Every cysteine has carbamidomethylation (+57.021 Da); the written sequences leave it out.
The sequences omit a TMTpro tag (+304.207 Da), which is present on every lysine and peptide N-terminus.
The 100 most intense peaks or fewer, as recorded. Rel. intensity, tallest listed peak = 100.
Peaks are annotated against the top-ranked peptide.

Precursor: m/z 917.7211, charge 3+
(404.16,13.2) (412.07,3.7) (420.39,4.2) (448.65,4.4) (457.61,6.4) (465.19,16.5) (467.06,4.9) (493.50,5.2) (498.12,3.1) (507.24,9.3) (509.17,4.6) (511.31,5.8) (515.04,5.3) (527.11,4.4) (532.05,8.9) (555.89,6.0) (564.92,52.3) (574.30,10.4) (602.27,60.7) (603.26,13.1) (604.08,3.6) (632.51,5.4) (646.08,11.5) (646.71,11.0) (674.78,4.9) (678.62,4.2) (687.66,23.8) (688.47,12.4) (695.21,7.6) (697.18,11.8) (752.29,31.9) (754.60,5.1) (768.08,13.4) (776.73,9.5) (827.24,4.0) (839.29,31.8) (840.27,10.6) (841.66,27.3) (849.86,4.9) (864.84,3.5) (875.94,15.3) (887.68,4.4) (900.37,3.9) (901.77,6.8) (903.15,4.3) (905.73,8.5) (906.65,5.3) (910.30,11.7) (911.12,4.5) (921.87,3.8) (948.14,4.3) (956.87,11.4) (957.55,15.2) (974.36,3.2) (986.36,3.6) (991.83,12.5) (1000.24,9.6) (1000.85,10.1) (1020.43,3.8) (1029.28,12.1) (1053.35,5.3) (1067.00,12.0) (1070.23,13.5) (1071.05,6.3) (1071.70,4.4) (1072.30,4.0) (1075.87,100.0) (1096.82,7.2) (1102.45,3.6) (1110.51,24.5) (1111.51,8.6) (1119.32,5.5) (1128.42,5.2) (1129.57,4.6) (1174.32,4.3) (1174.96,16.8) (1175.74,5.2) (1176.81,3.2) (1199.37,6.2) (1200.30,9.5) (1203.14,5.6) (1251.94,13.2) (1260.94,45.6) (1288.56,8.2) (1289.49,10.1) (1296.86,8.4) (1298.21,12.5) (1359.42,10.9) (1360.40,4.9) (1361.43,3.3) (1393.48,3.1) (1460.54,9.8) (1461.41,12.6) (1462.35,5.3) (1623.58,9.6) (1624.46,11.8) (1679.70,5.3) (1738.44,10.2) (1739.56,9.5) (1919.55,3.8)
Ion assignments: 404.16 = y4, 465.19 = b1, 507.24 = b7^2, 564.92 = b8^2, 574.30 = a2, 602.27 = b2, 603.26 = b2 13C, 695.21 = y6, 752.29 = y7, 768.08 = b11-H2O^2, 776.73 = b11^2, 839.29 = y8, 840.27 = y8 13C, 841.66 = b12^2, 910.30 = y9, 911.12 = y9 13C, 956.87 = b14^2, 991.83 = b15-H2O^2 or b15-NH3^2, 1000.85 = b15^2, 1029.28 = b16^2, 1053.35 = y10-NH3, 1075.87 = y20^2, 1110.51 = b17^2 or b8-H2O, 1128.42 = b8, 1129.57 = b8 13C, 1174.96 = b18^2, 1199.37 = y11, 1203.14 = b19^2, 1251.94 = b20-NH3^2 or b20-H2O^2, 1260.94 = b20^2, 1289.49 = b21^2, 1359.42 = y12, 1360.40 = y12 13C, 1460.54 = y13, 1623.58 = y14, 1624.46 = y14 13C
First choice: CHPGTGVDYTCECASGYQGDGR
Conf.: 99%
Modified residues: only the fixed ones
Calculated monoisotopic mass: 2750.1444 Da
Precursor error: -1.1 ppm
Bonds covered: 16 of 21
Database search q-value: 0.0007
Protein: Nidogen-2 (NID2, Q14112)
Residues: 776-797
Protein's organism: Homo sapiens
Observed mass: 2750.141 Da

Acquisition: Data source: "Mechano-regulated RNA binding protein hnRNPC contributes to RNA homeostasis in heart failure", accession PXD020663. Source species: Homo sapiens. Digestion was done with trypsin. Fragmentation: CID; instrument: Orbitrap Fusion Lumos. Fragment tolerance: 0.5 m/z.